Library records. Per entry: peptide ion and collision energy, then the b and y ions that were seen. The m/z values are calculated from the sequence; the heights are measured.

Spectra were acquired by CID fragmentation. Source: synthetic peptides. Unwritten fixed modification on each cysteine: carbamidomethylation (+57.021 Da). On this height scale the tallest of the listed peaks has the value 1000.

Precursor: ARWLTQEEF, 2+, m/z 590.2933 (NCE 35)
[166.086,16] [y1]; [228.146,53] [b2];
[264.158,1] [b4^2+]; [295.129,44] [y2];
[314.682,3] [b5^2+]; [378.711,3] [b6^2+];
[414.225,30] [b3]; [424.171,85] [y3];
[443.233,113] [b7^2+]; [507.754,1000] [b8^2+];
[527.309,409] [b4]; [552.230,98] [y4];
[628.357,201] [b5]; [653.278,242] [y5];
[756.415,271] [b6]; [766.362,21] [y6];
[885.458,258] [b7]; [952.441,79] [y7];
[1014.500,470] [b8]; [1108.542,1] [y8]

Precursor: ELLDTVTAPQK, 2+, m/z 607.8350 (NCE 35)
[243.134,109] [b2]; [272.658,9] [y5^2+];
[275.171,18] [y2]; [322.192,1] [y6^2+];
[356.218,43] [b3]; [372.224,718] [y3];
[430.230,8] [y8^2+]; [443.261,682] [y4];
[471.245,60] [b4]; [486.772,86] [y9^2+];
[543.314,15] [y10^2+]; [544.309,1000] [y5];
[572.293,90] [b5]; [643.377,347] [y6];
[671.361,146] [b6]; [744.425,291] [y7];
[772.409,214] [b7]; [843.446,135] [b8];
[859.452,393] [y8]; [940.499,8] [b9];
[972.536,266] [y9]; [1068.557,31] [b10];
[1085.620,2] [y10]

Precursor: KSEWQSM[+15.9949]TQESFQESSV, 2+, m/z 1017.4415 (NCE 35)
[292.150,7] [y3]; [345.177,62] [b3];
[421.193,65] [y4]; [531.256,219] [b4];
[549.251,168] [y5]; [626.269,21] [b10^2+];
[659.315,283] [b5]; [669.785,20] [b11^2+];
[696.320,123] [y6]; [743.319,49] [b12^2+];
[746.347,143] [b6]; [783.352,213] [y7];
[807.349,233] [b13^2+]; [871.870,1000] [b14^2+];
[893.382,461] [b7]; [912.395,237] [y8];
[915.386,587] [b15^2+]; [958.902,280] [b16^2+];
[994.430,269] [b8]; [1040.453,100] [y9];
[1122.488,532] [b9]; [1141.501,248] [y10];
[1251.531,858] [b10]; [1288.536,69] [y11];
[1338.563,382] [b11]; [1375.568,336] [y12];
[1485.631,607] [b12]; [1503.627,111] [y13];
[1613.690,318] [b13]; [1689.706,79] [y14];
[1742.733,52] [b14]; [1818.749,15] [y15];
[1829.765,3] [b15]; [1905.781,3] [y16];
[1916.797,1] [b16]

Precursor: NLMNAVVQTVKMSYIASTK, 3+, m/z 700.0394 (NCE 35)
[203.618,1] [y4^2+]; [228.134,288] [b2];
[248.160,10] [y2]; [260.160,19] [y5^2+];
[335.193,38] [y3]; [359.175,303] [b3];
[385.208,26] [y7^2+]; [406.230,67] [y4];
[473.218,109] [b4]; [514.776,134] [y9^2+];
[519.314,131] [y5]; [544.255,167] [b5];
[564.310,125] [y10^2+]; [599.834,84] [b11^2+];
[643.323,227] [b6]; [665.354,258] [b12^2+];
[682.377,631] [y6]; [708.871,30] [b13^2+];
[728.397,652] [y13^2+]; [742.392,115] [b7];
[769.409,167] [y7]; [777.932,1000] [y14^2+];
[790.402,47] [b14^2+]; [813.450,767] [y15^2+];
[846.944,31] [b15^2+]; [882.463,145] [b16^2+];
[900.450,130] [y8]; [925.979,49] [b17^2+];
[971.498,69] [b9]; [976.503,66] [b18^2+];
[992.534,85] [y18^2+]; [1028.544,67] [y9];
[1070.566,48] [b10]; [1127.613,25] [y10];
[1198.661,10] [b11]; [1356.719,5] [y12];
[1455.788,3] [y13]; [1554.856,1] [y14]

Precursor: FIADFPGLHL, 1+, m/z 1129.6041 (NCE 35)
[332.197,1] [b3]; [382.245,28] [y3];
[439.266,64] [y4]; [447.224,10] [b4];
[536.319,844] [y5]; [594.292,30] [b5];
[683.388,831] [y6]; [691.345,14] [b6];
[748.366,57] [b7]; [798.414,164] [y7];
[861.451,291] [b8]; [869.452,173] [y8];
[982.536,22] [y9]; [998.509,1000] [b9]

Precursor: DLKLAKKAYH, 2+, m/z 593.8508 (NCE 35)
[229.118,13] [b2]; [271.171,2] [b5^2+];
[319.140,71] [y2]; [357.213,39] [b3];
[359.206,3] [y6^2+]; [390.177,85] [y3];
[399.266,16] [b7^2+]; [415.748,28] [y7^2+];
[434.784,25] [b8^2+]; [470.297,268] [b4];
[479.795,499] [y8^2+]; [516.316,88] [b9^2+];
[518.272,212] [y4]; [536.337,1000] [y9^2+];
[541.334,162] [b5]; [646.367,184] [y5];
[669.429,73] [b6]; [717.404,465] [y6];
[797.524,78] [b7]; [830.488,528] [y7];
[868.561,89] [b8]; [958.583,53] [y8];
[1031.625,438] [b9]

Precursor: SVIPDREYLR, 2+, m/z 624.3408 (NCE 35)
[175.119,22] [y1]; [187.108,52] [b2];
[288.203,37] [y2]; [300.192,34] [b3];
[368.709,1000] [y5^2+]; [397.245,7] [b4];
[399.211,7] [b7^2+]; [426.222,6] [y6^2+];
[451.266,270] [y3]; [474.749,356] [y7^2+];
[512.271,14] [b5]; [531.291,167] [y8^2+];
[537.285,13] [b9^2+]; [580.309,153] [y4];
[668.373,48] [b6]; [736.410,61] [y5];
[797.415,189] [b7]; [851.437,11] [y6];
[948.490,84] [y7]; [960.479,57] [b8];
[1061.574,6] [y8]; [1073.563,262] [b9]

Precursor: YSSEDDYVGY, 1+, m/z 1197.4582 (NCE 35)
[338.135,2] [b3]; [338.171,2] [y3];
[467.177,16] [b4]; [501.234,22] [y4];
[582.204,131] [b5]; [616.261,38] [y5];
[697.231,208] [b6]; [731.288,14] [y6];
[860.294,357] [b7]; [860.331,357] [y7];
[947.363,64] [y8]; [959.363,1000] [b8];
[1016.384,305] [b9]; [1034.395,14] [y9]

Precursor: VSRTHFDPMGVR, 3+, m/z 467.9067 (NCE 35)
[137.597,2] [y2^2+]; [166.108,6] [y3^2+];
[172.108,3] [b3^2+]; [175.119,18] [y1];
[187.108,10] [b2]; [274.187,4] [y2];
[280.155,136] [y5^2+]; [291.161,55] [b5^2+];
[331.209,40] [y3]; [337.668,9] [y6^2+];
[343.209,8] [b3]; [364.696,120] [b6^2+];
[411.202,36] [y7^2+]; [422.209,1000] [b7^2+];
[444.257,17] [b4]; [462.249,77] [y4];
[530.256,13] [y9^2+]; [536.256,8] [b9^2+];
[559.302,548] [y5]; [564.766,16] [b10^2+];
[581.315,97] [b5]; [608.306,17] [y10^2+];
[614.301,28] [b11^2+]; [651.822,47] [y11^2+];
[674.329,79] [y6]; [728.384,5] [b6];
[821.397,25] [y7]; [843.411,43] [b7];
[958.456,1] [y8]

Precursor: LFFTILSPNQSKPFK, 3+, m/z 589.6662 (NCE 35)
[196.121,1] [y3^2+]; [261.160,86] [b2];
[294.181,1] [y2]; [303.684,1] [y5^2+];
[391.234,4] [y3]; [408.228,20] [b3];
[424.735,1] [y7^2+]; [473.261,29] [y8^2+];
[509.276,20] [b4]; [516.777,96] [y9^2+];
[519.329,2] [y4]; [573.319,230] [y10^2+];
[606.361,4] [y5]; [622.360,51] [b5];
[629.861,100] [y11^2+]; [680.385,197] [y12^2+];
[735.444,27] [b6]; [737.409,4] [b13^2+];
[753.919,1000] [y13^2+]; [810.943,1] [b14^2+];
[822.476,5] [b7]; [827.454,57] [y14^2+];
[848.462,1] [y7]; [919.529,1] [b8];
[945.515,2] [y8]; [1032.547,2] [y9];
[1033.572,1] [b9]; [1145.631,1] [y10];
[1161.630,1] [b10]; [1248.662,1] [b11];
[1258.715,1] [y11]; [1376.757,1] [b12];
[1473.810,1] [b13]

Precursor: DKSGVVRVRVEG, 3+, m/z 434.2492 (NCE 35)
[166.084,1] [b3^2+]; [205.082,1] [y2];
[230.629,1] [y4^2+]; [244.129,29] [b2];
[280.164,1] [y5^2+]; [304.150,2] [y3];
[331.161,11] [b3]; [358.214,2] [y6^2+];
[371.714,5] [b7^2+]; [388.183,4] [b4];
[407.748,11] [y7^2+]; [457.283,9] [y8^2+];
[460.251,3] [y4]; [485.793,144] [y9^2+];
[499.299,4] [b9^2+]; [529.309,1000] [y10^2+];
[548.833,5] [b10^2+]; [559.320,10] [y5];
[586.320,1] [b6]; [593.357,20] [y11^2+];
[613.354,1] [b11^2+]; [715.421,1] [y6];
[913.558,1] [y8]

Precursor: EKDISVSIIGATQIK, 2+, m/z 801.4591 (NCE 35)
[258.145,46] [b2]; [260.197,30] [y2];
[365.727,10] [y7^2+]; [373.172,84] [b3];
[380.198,7] [b7^2+]; [388.255,37] [y3];
[422.269,14] [y8^2+]; [486.256,94] [b4];
[489.303,172] [y4]; [493.282,9] [b9^2+];
[515.319,13] [y10^2+]; [557.311,26] [b11^2+];
[560.340,126] [y5]; [573.288,62] [b5];
[607.835,20] [b12^2+]; [615.377,20] [y12^2+];
[617.362,724] [y6]; [672.356,184] [b6];
[728.406,69] [b14^2+]; [730.446,664] [y7];
[759.388,101] [b7]; [843.530,276] [y8];
[872.472,179] [b8]; [930.562,1000] [y9];
[985.556,256] [b9]; [1029.630,373] [y10];
[1042.578,70] [b10]; [1113.615,98] [b11];
[1116.662,698] [y11]; [1214.663,48] [b12];
[1229.746,178] [y12]; [1342.721,43] [b13];
[1344.773,276] [y13]; [1455.805,72] [b14];
[1472.868,2] [y14]